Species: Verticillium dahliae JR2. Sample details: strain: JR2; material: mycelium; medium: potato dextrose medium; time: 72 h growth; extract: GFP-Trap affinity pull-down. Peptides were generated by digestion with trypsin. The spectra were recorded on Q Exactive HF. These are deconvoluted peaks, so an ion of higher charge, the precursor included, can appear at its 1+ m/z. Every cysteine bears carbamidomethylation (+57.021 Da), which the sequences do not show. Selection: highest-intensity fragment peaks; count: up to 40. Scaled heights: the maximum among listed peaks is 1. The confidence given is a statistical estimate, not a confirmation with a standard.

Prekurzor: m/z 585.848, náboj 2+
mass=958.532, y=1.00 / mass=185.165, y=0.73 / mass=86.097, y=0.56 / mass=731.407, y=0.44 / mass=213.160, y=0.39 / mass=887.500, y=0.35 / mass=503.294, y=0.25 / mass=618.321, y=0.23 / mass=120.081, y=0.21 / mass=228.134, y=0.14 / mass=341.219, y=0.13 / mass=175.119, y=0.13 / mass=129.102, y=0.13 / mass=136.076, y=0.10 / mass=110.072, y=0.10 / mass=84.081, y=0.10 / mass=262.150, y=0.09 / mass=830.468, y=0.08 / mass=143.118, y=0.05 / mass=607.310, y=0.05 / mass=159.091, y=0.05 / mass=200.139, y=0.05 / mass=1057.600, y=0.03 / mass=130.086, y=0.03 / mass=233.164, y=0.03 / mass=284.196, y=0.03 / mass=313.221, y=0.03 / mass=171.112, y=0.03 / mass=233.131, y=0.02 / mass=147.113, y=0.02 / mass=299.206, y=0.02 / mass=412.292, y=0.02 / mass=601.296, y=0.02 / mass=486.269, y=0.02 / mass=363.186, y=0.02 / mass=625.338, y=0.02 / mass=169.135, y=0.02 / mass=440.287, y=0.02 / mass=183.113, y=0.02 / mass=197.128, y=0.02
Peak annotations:
| m/z | ion |
|---|---|
| 86.097 | immonium L/I |
| 143.118 | internal VA-CO |
| 171.112 | internal VA |
| 175.119 | y1 |
| 185.165 | a2 |
| 213.160 | b2 |
| 228.134 | internal VAG |
| 262.150 | y2 |
| 284.196 | b3 |
| 313.221 | a4 |
| 341.219 | b4 |
| 412.292 | a5 |
| 440.287 | b5 |
| 486.269 | y4-NH3 |
| 503.294 | y4 |
| 601.296 | y5-NH3 |
| 618.321 | y5 |
| 731.407 | y6 |
| 830.468 | y7 |
| 887.500 | y8 |
| 958.532 | y9 |
| 1057.600 | y10 |
Best hit: LVAGVLDQLSR
Chance of being right: 99%
PTMs: none
Elemental formula: C51H91N15O16
Calculated monoisotopic mass: 1169.6768 Da
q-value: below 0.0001
Stretches of unproven order: Q8-L9